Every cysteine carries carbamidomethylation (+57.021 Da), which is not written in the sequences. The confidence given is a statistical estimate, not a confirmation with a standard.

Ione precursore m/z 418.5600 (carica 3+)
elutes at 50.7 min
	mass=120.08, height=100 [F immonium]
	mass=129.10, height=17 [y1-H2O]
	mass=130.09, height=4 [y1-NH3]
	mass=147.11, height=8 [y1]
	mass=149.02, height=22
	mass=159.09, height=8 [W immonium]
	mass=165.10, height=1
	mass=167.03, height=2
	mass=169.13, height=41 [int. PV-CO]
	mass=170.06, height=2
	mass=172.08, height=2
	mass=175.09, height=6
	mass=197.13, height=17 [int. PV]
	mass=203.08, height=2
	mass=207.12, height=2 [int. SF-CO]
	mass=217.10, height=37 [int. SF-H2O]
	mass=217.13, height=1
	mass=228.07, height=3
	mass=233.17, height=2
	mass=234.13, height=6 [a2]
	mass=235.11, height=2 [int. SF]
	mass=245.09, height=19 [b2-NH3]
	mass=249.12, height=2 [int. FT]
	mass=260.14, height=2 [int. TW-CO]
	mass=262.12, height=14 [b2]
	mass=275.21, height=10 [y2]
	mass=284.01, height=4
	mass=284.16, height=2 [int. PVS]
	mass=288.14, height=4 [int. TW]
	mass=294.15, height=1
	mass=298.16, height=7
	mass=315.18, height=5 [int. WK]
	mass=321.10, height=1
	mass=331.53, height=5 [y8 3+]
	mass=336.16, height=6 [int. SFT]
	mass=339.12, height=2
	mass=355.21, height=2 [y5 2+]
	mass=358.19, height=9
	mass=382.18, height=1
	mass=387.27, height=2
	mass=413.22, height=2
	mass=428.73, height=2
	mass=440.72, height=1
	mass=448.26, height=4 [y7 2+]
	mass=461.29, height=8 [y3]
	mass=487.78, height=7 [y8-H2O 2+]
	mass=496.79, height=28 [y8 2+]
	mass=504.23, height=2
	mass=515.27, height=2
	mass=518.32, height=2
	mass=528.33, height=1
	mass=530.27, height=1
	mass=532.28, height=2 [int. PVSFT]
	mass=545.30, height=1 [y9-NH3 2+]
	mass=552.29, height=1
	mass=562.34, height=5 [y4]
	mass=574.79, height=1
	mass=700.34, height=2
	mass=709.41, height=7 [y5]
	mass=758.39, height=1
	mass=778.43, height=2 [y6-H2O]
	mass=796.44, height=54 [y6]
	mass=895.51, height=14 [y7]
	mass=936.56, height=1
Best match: FNPVSFTWKK (90%)
Mods: none; Chemical formula: C62H88N14O14; Monoisotopic mass: 1252.6604 Da; Precursor error: -1.8 ppm; Cleavages seen: 8 of 9; Order taken from the database: F1-N2

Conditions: Source species: Homo sapiens. Enzymatic digestion was performed using trypsin. Fragmentation | HCD.